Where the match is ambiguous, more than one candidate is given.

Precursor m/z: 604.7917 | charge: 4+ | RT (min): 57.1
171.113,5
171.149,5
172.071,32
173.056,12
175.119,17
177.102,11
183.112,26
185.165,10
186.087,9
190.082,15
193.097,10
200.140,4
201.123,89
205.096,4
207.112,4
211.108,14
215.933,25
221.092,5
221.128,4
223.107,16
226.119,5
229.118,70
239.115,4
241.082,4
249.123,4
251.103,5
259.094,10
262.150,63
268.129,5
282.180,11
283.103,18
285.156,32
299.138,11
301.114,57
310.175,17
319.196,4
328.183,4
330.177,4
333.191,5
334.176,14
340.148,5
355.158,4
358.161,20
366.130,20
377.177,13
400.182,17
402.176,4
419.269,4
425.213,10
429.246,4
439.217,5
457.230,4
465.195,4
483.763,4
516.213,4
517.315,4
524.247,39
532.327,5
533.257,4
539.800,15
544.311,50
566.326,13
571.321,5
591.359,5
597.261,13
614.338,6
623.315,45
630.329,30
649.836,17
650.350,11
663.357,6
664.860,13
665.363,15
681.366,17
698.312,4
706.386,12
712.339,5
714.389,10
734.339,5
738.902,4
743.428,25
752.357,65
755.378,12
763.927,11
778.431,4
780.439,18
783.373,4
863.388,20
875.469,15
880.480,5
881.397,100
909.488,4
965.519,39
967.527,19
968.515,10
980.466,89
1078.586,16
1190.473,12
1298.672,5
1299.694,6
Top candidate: THYNLTAPTVKFDETTGDYSR
ID confidence: very likely
Theoretical neutral mass: 2415.1343 Da
Mass error: +1.4 ppm
Bonds covered: 8 of 20
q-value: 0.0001
Observed mass: 2415.138 Da
Assignments: 175.119 (y1) | 262.150 (y2) | 425.213 (y3) | 597.261 (y5) | 698.312 (y6) | 400.182 (y7++) | 239.115 (b2) | 402.176 (b3) | 712.339 (b6-H2O) | 783.373 (b7-H2O)
Probably mixed in: DGQVIGYLGQVHPQTAK/3 at m/z 604.32, with 173.056 (b2) | 301.114 (b3) | 319.196 (y3) | 544.311 (y5) | 681.366 (y6) | 780.439 (y7) | 965.519 (y9)

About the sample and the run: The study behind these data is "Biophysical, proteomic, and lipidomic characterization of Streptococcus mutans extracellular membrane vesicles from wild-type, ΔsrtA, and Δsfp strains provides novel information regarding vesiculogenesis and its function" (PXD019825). The sample derives from Streptococcus mutans serotype C. The sample: material: cytoplasmic membrane; medium: Terleckyj defined medium; genotype: sfp deletion. Proteins were subjected to digestion with trypsin. The instrument in this experiment was Q Exactive HF.